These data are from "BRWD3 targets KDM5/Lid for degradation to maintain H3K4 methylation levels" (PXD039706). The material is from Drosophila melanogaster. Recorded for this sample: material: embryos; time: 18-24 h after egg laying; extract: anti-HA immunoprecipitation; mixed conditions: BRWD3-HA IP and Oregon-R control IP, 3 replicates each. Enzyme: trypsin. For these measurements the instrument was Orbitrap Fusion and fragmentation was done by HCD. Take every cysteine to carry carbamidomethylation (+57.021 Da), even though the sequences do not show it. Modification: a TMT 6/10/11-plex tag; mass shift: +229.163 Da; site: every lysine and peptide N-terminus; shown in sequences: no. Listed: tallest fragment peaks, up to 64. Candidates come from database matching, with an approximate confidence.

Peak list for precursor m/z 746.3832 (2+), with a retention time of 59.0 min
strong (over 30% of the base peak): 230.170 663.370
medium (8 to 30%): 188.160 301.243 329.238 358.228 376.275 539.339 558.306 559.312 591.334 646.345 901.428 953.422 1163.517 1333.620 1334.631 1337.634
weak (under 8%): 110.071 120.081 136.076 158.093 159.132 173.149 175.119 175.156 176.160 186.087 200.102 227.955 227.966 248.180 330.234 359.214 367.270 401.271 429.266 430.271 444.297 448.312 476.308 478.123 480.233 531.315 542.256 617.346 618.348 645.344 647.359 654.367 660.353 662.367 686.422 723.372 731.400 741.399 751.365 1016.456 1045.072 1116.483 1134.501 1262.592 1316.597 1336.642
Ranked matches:
1. VFDCSDYK (secure)
Mass error: +2.5 ppm
Bond coverage: 7 of 7
Peak labels: Imm-F (120.081), Imm-Y (136.076), whole tag (230.170), a1 (301.243), b1 (329.238), y1 (376.275), a2 (448.312), b2 (476.308), DCSD internal (478.123), y2 (539.339), b3 (591.334), y3 (654.367), a4 (723.372), y4 (741.399), b4 (751.365), y5 (901.428), b6 (953.422), y6 (1016.456), b7 (1116.483), y7 (1163.517)